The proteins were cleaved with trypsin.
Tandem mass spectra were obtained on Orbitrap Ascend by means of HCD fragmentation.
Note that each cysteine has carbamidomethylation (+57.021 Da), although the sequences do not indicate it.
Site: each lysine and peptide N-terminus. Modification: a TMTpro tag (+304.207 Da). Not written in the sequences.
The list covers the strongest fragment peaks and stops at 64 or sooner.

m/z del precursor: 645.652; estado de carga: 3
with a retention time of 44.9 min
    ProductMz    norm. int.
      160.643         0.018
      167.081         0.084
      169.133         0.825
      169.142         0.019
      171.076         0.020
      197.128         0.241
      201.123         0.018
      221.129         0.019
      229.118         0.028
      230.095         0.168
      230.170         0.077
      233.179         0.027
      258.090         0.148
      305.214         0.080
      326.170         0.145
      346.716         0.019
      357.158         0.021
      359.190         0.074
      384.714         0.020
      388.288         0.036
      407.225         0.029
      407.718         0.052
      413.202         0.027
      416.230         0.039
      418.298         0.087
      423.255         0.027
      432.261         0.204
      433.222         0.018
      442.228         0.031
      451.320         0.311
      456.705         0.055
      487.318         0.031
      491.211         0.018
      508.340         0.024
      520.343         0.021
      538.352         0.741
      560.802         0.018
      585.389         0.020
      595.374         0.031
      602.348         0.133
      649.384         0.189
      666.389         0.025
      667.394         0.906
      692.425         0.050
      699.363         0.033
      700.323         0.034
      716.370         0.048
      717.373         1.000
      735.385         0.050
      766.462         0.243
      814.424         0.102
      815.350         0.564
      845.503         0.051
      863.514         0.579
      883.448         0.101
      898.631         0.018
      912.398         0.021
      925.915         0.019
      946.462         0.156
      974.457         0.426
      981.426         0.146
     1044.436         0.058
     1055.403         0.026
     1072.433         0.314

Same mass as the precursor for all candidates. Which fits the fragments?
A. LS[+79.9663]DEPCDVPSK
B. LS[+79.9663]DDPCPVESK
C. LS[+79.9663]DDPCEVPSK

B, namely LS[+79.9663]DDPCPVESK.

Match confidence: 0.99
Annotation: 169.13 is internal PV-CO, 197.13 is internal PV, 201.12 is internal VE-CO, 229.12 is internal VE, 230.10 is internal PC-CO, 258.09 is internal PC, 305.21 is whole tag, 326.17 is internal PVE, 357.16 is internal CPV, 413.20 is internal PVES, 418.30 is b1, 423.26 is y5-H2O++, 432.26 is y5++, 451.32 is y1, 487.32 is b2-H3PO4, 520.34 is y2-H2O, 538.35 is y2, 560.80 is y7++, 602.35 is b3-H3PO4, 649.38 is y3-H2O, 667.39 is y3, 700.32 is b3, 717.37 is b4-H3PO4, 766.46 is y4, 814.42 is b5-H3PO4, 815.35 is b4, 845.50 is y5-H2O, 863.51 is y5, 912.40 is b5, 974.46 is b6-H3PO4, 1044.44 is a6, 1072.43 is b6